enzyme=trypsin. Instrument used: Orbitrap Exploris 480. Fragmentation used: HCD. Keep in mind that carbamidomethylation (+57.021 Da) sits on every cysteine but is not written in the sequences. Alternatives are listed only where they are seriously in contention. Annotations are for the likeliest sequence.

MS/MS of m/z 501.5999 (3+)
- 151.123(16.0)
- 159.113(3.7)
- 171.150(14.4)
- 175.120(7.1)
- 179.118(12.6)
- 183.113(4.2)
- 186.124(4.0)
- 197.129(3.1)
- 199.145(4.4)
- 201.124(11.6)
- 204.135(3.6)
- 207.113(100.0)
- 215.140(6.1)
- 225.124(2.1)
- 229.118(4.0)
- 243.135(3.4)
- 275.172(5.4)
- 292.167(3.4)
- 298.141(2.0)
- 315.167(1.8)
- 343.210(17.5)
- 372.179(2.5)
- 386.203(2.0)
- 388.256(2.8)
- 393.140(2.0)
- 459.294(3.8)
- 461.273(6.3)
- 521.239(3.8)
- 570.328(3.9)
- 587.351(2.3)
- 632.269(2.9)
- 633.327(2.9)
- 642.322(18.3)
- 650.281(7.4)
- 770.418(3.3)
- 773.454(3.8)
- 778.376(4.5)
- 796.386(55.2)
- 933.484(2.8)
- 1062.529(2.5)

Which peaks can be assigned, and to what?
m/z 175.12: y1 +R
m/z 343.21: y3 +PA
m/z 642.32: y6 +PSD
m/z 770.42: y7 +K
m/z 933.48: y8 +Y
m/z 1062.53: y9 +E
m/z 199.15: b2 +VV
m/z 171.15: a2

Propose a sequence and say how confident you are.
VVEIEYKPSDPAR 0.99

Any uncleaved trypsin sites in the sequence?
Missed sites: 0.